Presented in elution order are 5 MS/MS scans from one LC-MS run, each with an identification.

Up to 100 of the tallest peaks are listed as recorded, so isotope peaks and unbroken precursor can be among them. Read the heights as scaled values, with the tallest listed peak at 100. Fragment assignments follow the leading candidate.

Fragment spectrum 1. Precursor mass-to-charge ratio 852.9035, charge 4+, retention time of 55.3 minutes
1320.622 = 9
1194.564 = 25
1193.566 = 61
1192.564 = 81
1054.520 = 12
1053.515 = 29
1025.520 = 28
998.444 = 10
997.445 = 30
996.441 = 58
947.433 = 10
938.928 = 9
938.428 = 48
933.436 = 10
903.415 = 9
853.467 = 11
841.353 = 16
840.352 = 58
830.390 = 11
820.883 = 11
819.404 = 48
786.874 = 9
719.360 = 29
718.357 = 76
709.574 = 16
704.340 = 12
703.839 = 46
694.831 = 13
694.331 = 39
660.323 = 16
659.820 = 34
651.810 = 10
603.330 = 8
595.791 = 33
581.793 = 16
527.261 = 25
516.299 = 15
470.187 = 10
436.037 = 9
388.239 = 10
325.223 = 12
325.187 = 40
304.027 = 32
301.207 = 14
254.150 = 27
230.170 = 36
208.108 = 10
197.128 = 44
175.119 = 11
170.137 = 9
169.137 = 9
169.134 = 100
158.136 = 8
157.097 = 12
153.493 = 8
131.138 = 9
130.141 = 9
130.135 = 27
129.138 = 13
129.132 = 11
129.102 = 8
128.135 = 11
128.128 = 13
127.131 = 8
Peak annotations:
127.131: reporter ion
128.128: reporter ion
128.135: reporter ion
129.102: int. VG-CO
129.132: reporter ion
129.138: reporter ion
130.135: reporter ion
130.141: reporter ion
131.138: reporter ion
157.097: int. VG
169.134: int. PV-CO
170.137: int. PV-CO M+1
175.119: y1
197.128: int. PV
230.170: tag ion
254.150: int. PVG
301.207: b1
325.187: int. PVQ
388.239: b2
516.299: b4
527.261: b9²⁺
595.791: b10²⁺
603.330: b5
651.810: y12-H2O²⁺
659.820: b11²⁺
660.323: b11²⁺ M+1
694.331: b12-H2O²⁺
694.831: b12-H2O²⁺ M+1
718.357: b6
719.360: b6 M+1
819.404: b7
830.390: b15-NH3²⁺
840.352: y7
841.353: y7 M+1
903.415: b16²⁺
996.441: y9
997.445: y9 M+1
998.444: y9 M+2
1025.520: a9
1053.515: b9
1054.520: b9 M+1
1192.564: y11
1193.566: y11 M+1
1194.564: y11 M+2
1320.622: y12
Leading candidate: (+229.16)-ASGASDTPHHQSPSSESPVQPVGVGVC(+57.02)SMMR
Estimated confidence: confident, 99%
Theoretical neutral mass: 3407.5859 Da | Backbone bonds with an ion: 15 of 30 | Peptide ends: one end was not made by the enzyme

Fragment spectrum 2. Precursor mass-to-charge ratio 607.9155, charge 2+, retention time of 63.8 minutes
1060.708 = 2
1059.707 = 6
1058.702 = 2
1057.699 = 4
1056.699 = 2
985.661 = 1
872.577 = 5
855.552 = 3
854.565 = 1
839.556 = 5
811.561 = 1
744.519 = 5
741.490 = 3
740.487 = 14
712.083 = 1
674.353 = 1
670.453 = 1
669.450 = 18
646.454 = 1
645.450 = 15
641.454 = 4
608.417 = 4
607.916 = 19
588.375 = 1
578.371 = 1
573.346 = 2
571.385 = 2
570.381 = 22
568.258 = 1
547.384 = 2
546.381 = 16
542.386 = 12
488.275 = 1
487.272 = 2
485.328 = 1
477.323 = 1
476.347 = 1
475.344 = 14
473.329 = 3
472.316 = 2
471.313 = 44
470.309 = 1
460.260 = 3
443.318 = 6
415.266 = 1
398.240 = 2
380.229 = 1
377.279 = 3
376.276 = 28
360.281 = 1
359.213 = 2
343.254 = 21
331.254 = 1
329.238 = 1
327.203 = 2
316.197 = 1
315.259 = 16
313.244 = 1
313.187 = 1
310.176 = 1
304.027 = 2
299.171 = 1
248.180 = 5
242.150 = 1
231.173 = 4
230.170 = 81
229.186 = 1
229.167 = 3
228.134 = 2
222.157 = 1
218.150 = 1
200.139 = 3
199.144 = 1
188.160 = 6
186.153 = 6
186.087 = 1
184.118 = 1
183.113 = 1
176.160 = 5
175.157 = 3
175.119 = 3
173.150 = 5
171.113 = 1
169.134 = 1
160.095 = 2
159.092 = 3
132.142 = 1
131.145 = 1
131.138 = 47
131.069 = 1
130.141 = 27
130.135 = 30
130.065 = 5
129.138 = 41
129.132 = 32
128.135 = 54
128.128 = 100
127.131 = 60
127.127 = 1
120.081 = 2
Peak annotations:
127.127: reporter ion
127.131: reporter ion
128.128: reporter ion
128.135: reporter ion
129.132: reporter ion
129.138: reporter ion
130.135: reporter ion
130.141: reporter ion
131.138: reporter ion
131.145: reporter ion
132.142: reporter ion M+1
171.113: int. VA
199.144: int. VV
200.139: int. QV-CO
228.134: int. QV
230.170: tag ion
231.173: tag ion M+1
315.259: a1
327.203: int. QVV
343.254: b1
376.276: y1
377.279: y1 M+1
398.240: int. QVVA
443.318: a2
471.313: b2
472.316: b2 M+1
475.344: y2
476.347: y2 M+1
542.386: a3
546.381: y3
547.384: y3 M+1
570.381: b3
571.385: b3 M+1
607.916: prec²⁺
608.417: prec²⁺ M+1
641.454: a4
645.450: y4
646.454: y4 M+1
669.450: b4
670.453: b4 M+1
740.487: b5
741.490: b5 M+1
744.519: y5
811.561: a6
839.556: b6
855.552: y6-NH3
872.577: y6
Leading candidate: (+229.16)-LQVVAVK(+229.16)
Estimated confidence: confident, 99%
Theoretical neutral mass: 1213.8164 Da | Backbone bonds with an ion: 6 of 6 | Peptide ends: one end was not made by the enzyme

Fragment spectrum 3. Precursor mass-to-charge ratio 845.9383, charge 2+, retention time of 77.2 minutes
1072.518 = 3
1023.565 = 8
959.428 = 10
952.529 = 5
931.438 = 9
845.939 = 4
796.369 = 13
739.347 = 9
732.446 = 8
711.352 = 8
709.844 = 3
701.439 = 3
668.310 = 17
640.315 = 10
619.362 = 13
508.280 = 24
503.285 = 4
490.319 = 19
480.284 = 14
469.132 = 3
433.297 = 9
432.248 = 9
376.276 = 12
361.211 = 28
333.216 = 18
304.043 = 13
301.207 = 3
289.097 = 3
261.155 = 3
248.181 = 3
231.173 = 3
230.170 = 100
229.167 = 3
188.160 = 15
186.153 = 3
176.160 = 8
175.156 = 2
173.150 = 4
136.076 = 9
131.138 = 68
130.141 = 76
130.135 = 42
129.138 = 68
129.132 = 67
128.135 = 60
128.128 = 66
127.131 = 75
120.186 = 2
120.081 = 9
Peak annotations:
120.081: immonium F
127.131: reporter ion
128.128: reporter ion
128.135: reporter ion
129.132: reporter ion
129.138: reporter ion
130.135: reporter ion
130.141: reporter ion
131.138: reporter ion
136.076: immonium Y
230.170: tag ion
231.173: tag ion M+1
289.097: int. C(+57.02)AG
333.216: a1
361.211: b1
376.276: y1
433.297: y2
480.284: a2
490.319: y3
503.285: y8-H2O²⁺
508.280: b2
619.362: y4
640.315: a3
668.310: b3
711.352: a4
732.446: y5
739.347: b4
796.369: b5
845.939: prec²⁺
931.438: a6
952.529: y7
959.428: b6
1023.565: y8
1072.518: b7
Leading candidate: (+229.16)-MFC(+57.02)AGYLEGGK(+229.16)
Estimated confidence: confident, 99%
Theoretical neutral mass: 1689.8624 Da | Backbone bonds with an ion: 10 of 10 | Peptide ends: one end was not made by the enzyme

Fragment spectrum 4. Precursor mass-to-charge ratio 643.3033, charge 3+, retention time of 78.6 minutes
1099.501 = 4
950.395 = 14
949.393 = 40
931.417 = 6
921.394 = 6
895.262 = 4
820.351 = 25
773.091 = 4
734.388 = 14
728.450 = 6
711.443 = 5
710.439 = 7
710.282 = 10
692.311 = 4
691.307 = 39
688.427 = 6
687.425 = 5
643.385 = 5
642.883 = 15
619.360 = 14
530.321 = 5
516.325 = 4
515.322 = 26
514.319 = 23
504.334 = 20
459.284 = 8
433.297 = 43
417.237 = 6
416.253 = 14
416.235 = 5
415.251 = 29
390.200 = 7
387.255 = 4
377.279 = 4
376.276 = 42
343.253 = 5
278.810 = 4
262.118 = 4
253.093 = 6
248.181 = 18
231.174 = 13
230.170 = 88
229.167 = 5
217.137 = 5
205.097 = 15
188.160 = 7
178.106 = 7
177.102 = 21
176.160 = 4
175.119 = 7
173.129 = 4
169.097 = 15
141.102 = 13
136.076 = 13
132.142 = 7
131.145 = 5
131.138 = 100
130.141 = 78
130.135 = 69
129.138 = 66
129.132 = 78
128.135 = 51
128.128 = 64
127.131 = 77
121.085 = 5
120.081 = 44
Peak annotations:
127.131: reporter ion
128.128: reporter ion
128.135: reporter ion
129.132: reporter ion
129.138: reporter ion
130.135: reporter ion
130.141: reporter ion
131.138: reporter ion
131.145: reporter ion
132.142: reporter ion M+1
230.170: tag ion
231.174: tag ion M+1
376.276: y1
377.279: y1 M+1
390.200: b1
433.297: y2
504.334: y3
619.360: y4
691.307: b3
692.311: b3 M+1
734.388: y5
820.351: b4
921.394: a5
949.393: b5
950.395: b5 M+1
Leading candidate: (+229.16)-C(+57.02)WDEEMLDDAGK(+229.16) selected as M+1
Estimated confidence: confident, 99%
Theoretical neutral mass: 1925.8905 Da | Backbone bonds with an ion: 9 of 11

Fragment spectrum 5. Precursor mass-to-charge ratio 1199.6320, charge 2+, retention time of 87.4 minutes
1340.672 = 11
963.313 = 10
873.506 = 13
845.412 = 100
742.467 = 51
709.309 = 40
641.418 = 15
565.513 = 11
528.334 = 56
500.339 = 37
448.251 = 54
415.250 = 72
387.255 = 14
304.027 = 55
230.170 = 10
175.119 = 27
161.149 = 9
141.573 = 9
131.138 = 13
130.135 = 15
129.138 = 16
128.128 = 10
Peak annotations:
128.128: reporter ion
129.138: reporter ion
130.135: reporter ion
131.138: reporter ion
175.119: y1
230.170: tag ion
387.255: a2
415.250: b2
448.251: y4
500.339: a3
528.334: b3
641.418: b4
742.467: b5
845.412: y9
873.506: b6
1340.672: y14
Leading candidate: (+229.16)-GQILTMANPIIGN(+0.98)GGAPDTTAR
Estimated confidence: probable, 90%
Theoretical neutral mass: 2397.2525 Da | Backbone bonds with an ion: 9 of 21

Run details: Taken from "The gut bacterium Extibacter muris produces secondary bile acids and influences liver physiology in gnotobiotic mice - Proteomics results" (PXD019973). The biological source of the sample is Mus musculus. Sample details: material: liver. Proteins were digested with trypsin. The mass spectrometer was Q Exactive HF.